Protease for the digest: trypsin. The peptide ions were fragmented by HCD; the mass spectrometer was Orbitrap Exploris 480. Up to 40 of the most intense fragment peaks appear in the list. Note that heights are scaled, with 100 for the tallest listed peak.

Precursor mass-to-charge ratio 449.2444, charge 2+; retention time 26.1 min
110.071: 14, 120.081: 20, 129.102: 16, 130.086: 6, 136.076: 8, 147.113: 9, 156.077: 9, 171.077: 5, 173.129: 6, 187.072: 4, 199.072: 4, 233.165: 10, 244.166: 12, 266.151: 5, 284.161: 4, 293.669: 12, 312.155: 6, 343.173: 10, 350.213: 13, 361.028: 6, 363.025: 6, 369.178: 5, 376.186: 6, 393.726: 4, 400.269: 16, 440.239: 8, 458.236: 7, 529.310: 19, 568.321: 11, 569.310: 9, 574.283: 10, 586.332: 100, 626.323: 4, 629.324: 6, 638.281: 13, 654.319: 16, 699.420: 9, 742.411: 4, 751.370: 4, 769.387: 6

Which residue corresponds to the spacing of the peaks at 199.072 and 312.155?
A difference of 113.083 is observed; it matches leucine or isoleucine (L/I), residue mass 113.084.

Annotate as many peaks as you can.
147.113 = y(1); 244.166 = y(2); 400.269 = y(3); 529.310 = y(4); 586.332 = y(5); 293.669 = y(5)(2+); 699.420 = y(6); 350.213 = y(6)(2+); 393.726 = y(7)(2+); 199.072 = b(2); 312.155 = b(3); 369.178 = b(4); 654.319 = b(6); 751.370 = b(7); 376.186 = b(7)(2+); 129.102 = y(1)-H2O; 130.086 = y(1)-NH3; 568.321 = y(5)-H2O; 569.310 = y(5)-NH3; 171.077 = a(2); 284.161 = a(3); 626.323 = a(6); 440.239 = parent-H2O(2+); 187.072 = GE internal; 343.173 = GER internal

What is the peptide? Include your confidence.
#1 [Gln->pyro-Glu]-QSLGERPK (very strong, 99%)